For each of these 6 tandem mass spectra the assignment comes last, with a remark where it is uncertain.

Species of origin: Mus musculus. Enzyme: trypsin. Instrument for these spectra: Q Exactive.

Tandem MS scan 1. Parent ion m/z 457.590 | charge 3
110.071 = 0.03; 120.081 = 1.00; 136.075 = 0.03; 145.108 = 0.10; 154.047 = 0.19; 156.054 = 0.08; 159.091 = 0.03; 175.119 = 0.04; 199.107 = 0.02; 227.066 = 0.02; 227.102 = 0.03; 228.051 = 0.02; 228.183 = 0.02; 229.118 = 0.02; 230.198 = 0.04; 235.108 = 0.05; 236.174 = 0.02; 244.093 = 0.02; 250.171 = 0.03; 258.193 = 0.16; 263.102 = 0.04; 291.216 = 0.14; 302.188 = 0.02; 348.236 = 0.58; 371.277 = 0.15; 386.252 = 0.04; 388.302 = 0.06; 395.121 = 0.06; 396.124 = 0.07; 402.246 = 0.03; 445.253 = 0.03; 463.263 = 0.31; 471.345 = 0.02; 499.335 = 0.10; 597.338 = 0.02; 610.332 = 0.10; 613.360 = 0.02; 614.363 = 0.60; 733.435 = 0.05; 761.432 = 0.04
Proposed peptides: none found

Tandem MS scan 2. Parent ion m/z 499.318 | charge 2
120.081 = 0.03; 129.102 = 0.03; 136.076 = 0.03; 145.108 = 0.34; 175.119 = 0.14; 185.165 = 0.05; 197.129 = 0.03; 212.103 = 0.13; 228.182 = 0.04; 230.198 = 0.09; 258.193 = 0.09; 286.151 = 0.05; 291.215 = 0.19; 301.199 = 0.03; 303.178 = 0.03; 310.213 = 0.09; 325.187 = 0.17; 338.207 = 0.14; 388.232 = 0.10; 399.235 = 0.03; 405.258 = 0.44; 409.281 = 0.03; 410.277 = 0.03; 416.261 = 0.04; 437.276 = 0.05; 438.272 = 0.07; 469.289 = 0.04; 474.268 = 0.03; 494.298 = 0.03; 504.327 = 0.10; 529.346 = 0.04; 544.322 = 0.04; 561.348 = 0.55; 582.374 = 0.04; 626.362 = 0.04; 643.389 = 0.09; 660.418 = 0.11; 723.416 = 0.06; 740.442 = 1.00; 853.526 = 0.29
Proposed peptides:
- [iTRAQ4plex]-LPNILQR | good, 95%
Modified residues: an iTRAQ 4-plex tag on the N-terminus
What each peak is: {"whole tag": 145.108, "y(1)": 175.119, "a(1)": 230.198, "b(1)": 258.193, "y(2)-NH3": 286.151, "y(2)": 303.178, "int(PNI)": 325.187, "y(3)-NH3": 399.235, "y(3)": 416.261, "int(PNIL)": 438.272, "b(3)": 469.289, "y(4)": 529.346, "b(4)": 582.374, "y(5)-NH3": 626.362, "y(5)": 643.389, "y(6)-NH3": 723.416, "y(6)": 740.442}

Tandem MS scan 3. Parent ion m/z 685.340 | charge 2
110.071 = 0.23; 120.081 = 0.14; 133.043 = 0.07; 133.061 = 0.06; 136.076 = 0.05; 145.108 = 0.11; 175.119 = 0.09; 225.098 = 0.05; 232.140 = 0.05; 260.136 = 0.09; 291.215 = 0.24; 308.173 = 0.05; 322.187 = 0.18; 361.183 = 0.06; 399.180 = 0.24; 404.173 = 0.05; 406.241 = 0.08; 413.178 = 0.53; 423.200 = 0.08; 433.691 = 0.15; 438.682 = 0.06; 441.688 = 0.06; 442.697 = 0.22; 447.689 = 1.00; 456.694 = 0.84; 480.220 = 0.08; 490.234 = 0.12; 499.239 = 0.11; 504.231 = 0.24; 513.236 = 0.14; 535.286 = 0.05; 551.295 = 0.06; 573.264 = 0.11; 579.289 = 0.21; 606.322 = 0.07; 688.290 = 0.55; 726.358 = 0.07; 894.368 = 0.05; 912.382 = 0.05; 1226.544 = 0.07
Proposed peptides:
- [iTRAQ4plex]-DSPEDHSLLVN | good, 85%
- another sequence or form | speculative, 15%
Modified residues: an iTRAQ 4-plex tag on the N-terminus
What each peak is: {"H immonium": 110.071, "y(1)": 133.061, "whole tag": 145.108, "int(HS)": 225.098, "a(1)": 232.140, "b(1)": 260.136, "b(6)-H2O(2+)": 404.173, "b(6)(2+)": 413.178, "b(7)-H2O(2+)": 447.689, "b(7)(2+)": 456.694, "b(8)-H2O(2+)": 504.231, "b(8)(2+)": 513.236, "b(4)": 573.264, "b(5)": 688.290, "b(7)-H2O": 894.368, "b(7)": 912.382}

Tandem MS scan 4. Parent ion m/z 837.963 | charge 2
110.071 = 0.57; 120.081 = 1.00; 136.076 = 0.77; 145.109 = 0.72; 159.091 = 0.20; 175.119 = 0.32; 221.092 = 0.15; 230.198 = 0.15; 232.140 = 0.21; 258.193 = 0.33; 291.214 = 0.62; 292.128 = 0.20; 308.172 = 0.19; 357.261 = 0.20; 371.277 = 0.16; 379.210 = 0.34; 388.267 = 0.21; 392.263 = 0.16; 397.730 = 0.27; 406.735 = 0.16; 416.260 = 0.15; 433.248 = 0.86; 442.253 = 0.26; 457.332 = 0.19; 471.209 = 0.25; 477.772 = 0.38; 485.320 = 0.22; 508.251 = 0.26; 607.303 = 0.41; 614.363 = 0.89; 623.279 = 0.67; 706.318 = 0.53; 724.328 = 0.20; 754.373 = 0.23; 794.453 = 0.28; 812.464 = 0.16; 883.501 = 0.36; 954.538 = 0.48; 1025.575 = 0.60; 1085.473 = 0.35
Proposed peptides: unidentified

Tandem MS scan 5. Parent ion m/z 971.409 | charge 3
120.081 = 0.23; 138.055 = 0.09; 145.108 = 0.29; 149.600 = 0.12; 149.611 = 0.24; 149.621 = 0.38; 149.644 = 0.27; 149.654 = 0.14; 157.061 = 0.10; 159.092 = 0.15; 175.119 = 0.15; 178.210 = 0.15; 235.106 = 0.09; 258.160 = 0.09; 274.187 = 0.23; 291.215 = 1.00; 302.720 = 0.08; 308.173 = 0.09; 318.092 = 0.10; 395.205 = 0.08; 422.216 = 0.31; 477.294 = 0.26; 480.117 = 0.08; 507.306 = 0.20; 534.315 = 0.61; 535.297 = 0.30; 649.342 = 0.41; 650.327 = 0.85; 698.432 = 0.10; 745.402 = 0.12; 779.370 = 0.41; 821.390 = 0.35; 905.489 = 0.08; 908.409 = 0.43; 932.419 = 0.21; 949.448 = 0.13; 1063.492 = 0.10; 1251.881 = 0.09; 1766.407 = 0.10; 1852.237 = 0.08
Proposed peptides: no peptide assigned

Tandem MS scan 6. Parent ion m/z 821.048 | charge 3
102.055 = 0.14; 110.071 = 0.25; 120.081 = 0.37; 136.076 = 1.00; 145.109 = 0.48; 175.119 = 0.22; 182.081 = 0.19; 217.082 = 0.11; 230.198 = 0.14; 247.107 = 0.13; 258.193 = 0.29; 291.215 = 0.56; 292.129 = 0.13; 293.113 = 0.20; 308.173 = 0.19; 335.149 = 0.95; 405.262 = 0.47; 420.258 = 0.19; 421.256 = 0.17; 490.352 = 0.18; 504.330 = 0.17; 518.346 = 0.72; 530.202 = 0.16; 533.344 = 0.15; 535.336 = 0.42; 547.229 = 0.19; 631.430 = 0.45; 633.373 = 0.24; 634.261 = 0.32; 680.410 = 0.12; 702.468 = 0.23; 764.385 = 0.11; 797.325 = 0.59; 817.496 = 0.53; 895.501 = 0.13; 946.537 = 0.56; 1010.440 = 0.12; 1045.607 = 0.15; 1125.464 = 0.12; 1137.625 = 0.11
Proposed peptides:
- [iTRAQ4plex]-YLPAEFLADHPEYPFSEEY | tentative, 40%
- another sequence or form | tentative, 60%
What each peak is: {"E immonium": 102.055, "H immonium": 110.071, "F immonium": 120.081, "Y immonium": 136.076, "whole tag": 145.109, "y(1)": 182.081, "y(2)-H2O": 293.113, "b(1)": 308.173, "b(2)": 421.256, "b(12)(2+)": 764.385}